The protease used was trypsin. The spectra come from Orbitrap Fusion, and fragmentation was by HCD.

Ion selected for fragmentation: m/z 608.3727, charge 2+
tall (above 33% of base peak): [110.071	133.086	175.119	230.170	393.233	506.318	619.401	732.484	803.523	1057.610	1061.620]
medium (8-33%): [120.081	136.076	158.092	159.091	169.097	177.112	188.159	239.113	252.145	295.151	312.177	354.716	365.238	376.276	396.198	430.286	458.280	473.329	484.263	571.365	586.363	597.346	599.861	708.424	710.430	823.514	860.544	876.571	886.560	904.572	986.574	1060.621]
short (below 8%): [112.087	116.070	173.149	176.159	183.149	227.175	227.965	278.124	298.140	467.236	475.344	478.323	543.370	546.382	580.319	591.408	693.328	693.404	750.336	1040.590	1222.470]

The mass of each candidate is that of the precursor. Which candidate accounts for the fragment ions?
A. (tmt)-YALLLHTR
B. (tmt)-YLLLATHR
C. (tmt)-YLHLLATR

The peptide is (tmt)-YLLLATHR (B).

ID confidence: 99%
Ions assigned: 110.071: immonium H, 112.087: immonium R-17, 136.076: immonium Y, 158.092: y1-17, 175.119: y1, 227.175: internal LL, 230.170: tag ion, 239.113: internal TH, 295.151: y2-17, 312.177: y2, 365.238: a1, 393.233: b1, 396.198: y3-17, 467.236: y4-17, 478.323: a2, 484.263: y4, 506.318: b2, 580.319: y5-17, 591.408: a3, 597.346: y5, 599.861: prec-17^2, 619.401: b3, 693.404: y6-17, 710.430: y6, 732.484: b4, 803.523: b5, 823.514: y7, 876.571: a6, 886.560: b6-18, 904.572: b6